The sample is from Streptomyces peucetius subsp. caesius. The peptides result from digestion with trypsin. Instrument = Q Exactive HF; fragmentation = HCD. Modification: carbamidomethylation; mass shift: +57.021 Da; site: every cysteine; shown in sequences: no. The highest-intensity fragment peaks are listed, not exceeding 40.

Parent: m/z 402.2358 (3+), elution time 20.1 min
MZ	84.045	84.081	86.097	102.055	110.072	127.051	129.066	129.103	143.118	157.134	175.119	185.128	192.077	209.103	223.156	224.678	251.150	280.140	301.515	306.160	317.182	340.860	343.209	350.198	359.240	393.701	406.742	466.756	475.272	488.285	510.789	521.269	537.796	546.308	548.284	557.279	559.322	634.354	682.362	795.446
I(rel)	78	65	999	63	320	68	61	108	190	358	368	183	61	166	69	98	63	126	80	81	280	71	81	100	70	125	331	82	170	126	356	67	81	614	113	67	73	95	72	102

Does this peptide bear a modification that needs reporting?
No reportable modification.

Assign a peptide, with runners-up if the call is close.
IAAHLAERPAR
Probability correct: 99%

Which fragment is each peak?
* 86.097 = Imm-L/I
* 546.308 = y10 2+
* 175.119 = y1
* 157.134 = a2
* 510.789 = y9 2+
* 406.742 = y7 2+
* 110.072 = Imm-H
* 317.182 = y8 3+
* 185.128 = b2
* 475.272 = y8 2+
* 209.103 = AH internal
* 280.140 = AAH internal
* 795.446 = y7-NH3
* 350.198 = y6 2+
* 466.756 = y8-NH3 2+
* 537.796 = y10-NH3 2+
* 343.209 = y3
* 84.045 = Imm-E-H2O
* 682.362 = y6-NH3
* 340.860 = y9 3+
* 223.156 = HL-CO internal
* 251.150 = HL internal
* 102.055 = Imm-E